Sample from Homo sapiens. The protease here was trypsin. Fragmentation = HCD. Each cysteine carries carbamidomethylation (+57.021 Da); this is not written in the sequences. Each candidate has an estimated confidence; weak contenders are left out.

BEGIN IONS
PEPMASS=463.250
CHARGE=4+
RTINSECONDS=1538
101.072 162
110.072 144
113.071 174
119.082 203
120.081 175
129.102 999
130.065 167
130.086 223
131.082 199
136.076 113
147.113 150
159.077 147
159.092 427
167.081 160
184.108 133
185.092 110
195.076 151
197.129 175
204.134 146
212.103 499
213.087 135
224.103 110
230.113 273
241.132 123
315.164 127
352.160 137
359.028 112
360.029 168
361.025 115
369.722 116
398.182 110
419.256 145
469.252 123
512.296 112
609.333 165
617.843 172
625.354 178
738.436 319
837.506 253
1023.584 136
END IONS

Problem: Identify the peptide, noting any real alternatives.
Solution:
1. GTTQIDPNWVIRHQGK, 90%

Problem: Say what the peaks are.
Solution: Imm-Q 101.072 | Imm-H 110.072 | y_1-H2O 129.102 | y_1-NH3 130.086 | a_2 131.082 | y_1 147.113 | b_2 159.077 | Imm-W 159.092 | PN-CO internal 184.108 | DP-CO internal 185.092 | y_2 204.134 | PN internal 212.103 | DP internal 213.087 | TQ internal 230.113 | y_3-NH3 315.164 | y_6++ 369.722 | PNW internal 398.182 | y_7++ 419.256 | y_4 469.252 | y_8++ 512.296 | y_10-NH3++ 609.333 | y_10++ 617.843 | y_5 625.354 | y_6 738.436 | y_7 837.506 | y_8 1023.584

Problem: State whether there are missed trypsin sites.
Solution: Yes: after R12 (1 in all).

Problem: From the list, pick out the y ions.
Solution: y1, y2, y4, y5, y6, y7, y8 and y10.

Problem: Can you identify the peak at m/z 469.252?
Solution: Identity of m/z 469.252: y_4 - the last 4 residues (HQGK), charge 1+.